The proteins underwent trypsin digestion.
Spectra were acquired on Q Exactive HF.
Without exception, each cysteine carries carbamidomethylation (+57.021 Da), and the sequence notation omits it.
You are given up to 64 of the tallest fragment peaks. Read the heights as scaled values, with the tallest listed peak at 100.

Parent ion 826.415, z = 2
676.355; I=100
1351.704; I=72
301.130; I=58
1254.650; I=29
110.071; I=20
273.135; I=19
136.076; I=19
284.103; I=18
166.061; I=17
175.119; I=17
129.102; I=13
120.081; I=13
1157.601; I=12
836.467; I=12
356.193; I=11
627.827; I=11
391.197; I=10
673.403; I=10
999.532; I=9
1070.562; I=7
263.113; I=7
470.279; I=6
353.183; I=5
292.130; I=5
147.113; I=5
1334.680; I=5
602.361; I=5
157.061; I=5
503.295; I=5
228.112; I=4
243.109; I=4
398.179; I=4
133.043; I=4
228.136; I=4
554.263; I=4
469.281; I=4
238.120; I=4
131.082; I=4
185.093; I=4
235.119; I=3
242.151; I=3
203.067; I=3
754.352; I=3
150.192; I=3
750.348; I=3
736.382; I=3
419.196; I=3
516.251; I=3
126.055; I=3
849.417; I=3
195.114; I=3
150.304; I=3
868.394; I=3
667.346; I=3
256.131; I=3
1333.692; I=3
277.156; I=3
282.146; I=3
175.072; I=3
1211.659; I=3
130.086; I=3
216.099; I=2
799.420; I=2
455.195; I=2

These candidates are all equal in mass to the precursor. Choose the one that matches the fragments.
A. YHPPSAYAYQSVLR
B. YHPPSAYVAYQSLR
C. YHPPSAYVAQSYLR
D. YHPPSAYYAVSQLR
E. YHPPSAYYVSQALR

YHPPSAYYAVSQLR, labeled D. Matched b and y ions by option: 12 for A, 12 for B, 11 for C, 14 for D and 12 for E.

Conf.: 99%
Annotated peaks:
175.119 y1
503.295 y4
602.361 y5
673.403 y6
836.467 y7
999.532 y8
1070.562 y9
1157.601 y10
1254.650 y11
627.827 y11(2+)
1351.704 y12
676.355 y12(2+)
301.130 b2
398.179 b3
1333.692 y12-H2O
1334.680 y12-NH3
667.346 y12-H2O(2+)
736.382 y13-NH3(2+)
273.135 a2
185.093 internal PS
195.114 internal PP
216.099 internal SQ
235.119 internal HP
238.120 internal PSA-H2O
242.151 internal QL
256.131 internal PSA
282.146 internal PPS
353.183 internal PPSA
419.196 internal PSAY
110.071 imm H
136.076 imm Y